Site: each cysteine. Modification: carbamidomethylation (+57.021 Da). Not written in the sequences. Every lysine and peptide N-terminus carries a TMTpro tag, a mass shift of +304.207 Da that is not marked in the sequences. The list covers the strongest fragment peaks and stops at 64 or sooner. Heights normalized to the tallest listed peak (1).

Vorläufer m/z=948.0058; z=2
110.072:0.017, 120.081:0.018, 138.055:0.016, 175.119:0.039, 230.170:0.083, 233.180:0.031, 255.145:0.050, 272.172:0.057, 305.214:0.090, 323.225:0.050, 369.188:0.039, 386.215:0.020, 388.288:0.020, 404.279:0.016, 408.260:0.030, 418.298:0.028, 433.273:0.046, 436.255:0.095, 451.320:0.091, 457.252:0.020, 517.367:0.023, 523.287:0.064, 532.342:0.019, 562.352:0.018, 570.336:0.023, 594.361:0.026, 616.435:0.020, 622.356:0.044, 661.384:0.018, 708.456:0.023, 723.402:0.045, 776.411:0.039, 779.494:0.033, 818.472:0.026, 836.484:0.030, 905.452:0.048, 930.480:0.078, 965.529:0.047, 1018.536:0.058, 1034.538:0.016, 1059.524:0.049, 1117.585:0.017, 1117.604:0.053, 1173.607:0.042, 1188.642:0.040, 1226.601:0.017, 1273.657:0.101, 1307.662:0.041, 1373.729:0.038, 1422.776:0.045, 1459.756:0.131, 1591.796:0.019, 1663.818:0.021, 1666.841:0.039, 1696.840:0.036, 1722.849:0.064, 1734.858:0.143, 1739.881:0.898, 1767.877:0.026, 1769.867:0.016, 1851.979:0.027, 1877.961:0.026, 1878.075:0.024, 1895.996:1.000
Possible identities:
1) MSVTLECTVLANPR - very strong, 99%
Mods: only the fixed ones
Molecular formula: C74[13C]7H140N20[15N]2O25S2
Theoretical neutral mass: 1893.9977 Da
Bond coverage: 12 of 13
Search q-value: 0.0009
Species: Python bivittatus
Identified fragments: {"y1": 175.119, "y2": 272.172, "y3": 386.215, "y4": 457.252, "y5": 570.336, "y8": 930.480, "y9": 1059.524, "y11": 1273.657, "y13": 1459.756, "b1": 436.255, "b2": 523.287, "b3": 622.356, "b4": 723.402, "b5": 836.484, "b6": 965.529, "b8": 1226.601, "y2-NH3": 255.145, "y3-NH3": 369.188, "b5-H2O": 818.472, "b9-H2O": 1307.662, "a1": 408.260, "a3": 594.361, "intact tag": 305.214}

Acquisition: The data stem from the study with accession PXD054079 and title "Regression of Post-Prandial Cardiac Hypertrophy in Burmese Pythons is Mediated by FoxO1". The material is from Python bivittatus. Recorded for this sample: material: heart ventricle tissue; mixed: pooled feeding timepoints (TMT multiplex). The enzyme used for digestion was trypsin. MS instrument: Q Exactive HF-X. Note that fragments of known charge are reported as if singly charged.